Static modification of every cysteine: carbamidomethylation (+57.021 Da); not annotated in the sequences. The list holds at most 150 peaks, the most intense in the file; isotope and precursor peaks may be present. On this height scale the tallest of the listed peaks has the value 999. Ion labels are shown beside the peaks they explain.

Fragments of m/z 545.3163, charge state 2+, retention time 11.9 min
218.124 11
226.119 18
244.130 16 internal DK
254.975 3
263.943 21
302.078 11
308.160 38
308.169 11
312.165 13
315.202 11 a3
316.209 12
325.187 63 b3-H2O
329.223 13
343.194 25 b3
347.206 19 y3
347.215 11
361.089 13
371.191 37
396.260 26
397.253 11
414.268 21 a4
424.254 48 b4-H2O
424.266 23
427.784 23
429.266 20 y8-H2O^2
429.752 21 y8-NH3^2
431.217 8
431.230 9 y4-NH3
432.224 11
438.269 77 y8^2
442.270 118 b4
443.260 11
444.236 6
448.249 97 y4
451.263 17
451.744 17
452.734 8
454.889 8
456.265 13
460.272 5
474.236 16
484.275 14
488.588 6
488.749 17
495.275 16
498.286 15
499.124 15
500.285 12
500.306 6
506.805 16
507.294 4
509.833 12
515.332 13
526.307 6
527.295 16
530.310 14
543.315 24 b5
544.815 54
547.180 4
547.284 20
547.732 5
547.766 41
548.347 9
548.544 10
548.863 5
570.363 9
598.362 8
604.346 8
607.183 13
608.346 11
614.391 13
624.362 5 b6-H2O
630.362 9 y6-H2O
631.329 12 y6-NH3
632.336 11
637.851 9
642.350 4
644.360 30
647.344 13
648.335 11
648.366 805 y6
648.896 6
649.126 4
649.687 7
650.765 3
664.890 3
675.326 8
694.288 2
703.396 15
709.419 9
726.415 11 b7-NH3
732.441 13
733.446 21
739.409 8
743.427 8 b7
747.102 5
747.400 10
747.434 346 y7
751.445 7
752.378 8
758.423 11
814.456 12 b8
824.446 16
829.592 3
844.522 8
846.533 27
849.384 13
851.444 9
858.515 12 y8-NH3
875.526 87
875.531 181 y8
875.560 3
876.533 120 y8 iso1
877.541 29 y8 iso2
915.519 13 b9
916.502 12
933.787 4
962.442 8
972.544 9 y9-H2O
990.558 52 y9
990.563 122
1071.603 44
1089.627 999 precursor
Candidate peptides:
#1 VDKVTVTATR [firm]
Molecular formula: C46H84N14O16
Calculated mass: 1088.6190 Da
Error: -0.8 ppm
Explained intensity: 70%
Bonds covered: 9 of 9
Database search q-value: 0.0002
Protein match: TonB-dependent outer membrane channel HutA (hutA, A0A0H3CA06)
Protein positions: 36-45
Organism: Caulobacter vibrioides
Precursor neutral mass: 1088.618 Da
Specificity: one end was not made by the enzyme
Residues whose order the peaks leave open: none

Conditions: Sample source (organism): Caulobacter vibrioides NA1000. Sample details: strain: NA1000; medium: PYE. Digest: trypsin. Instrument = timsTOF Pro.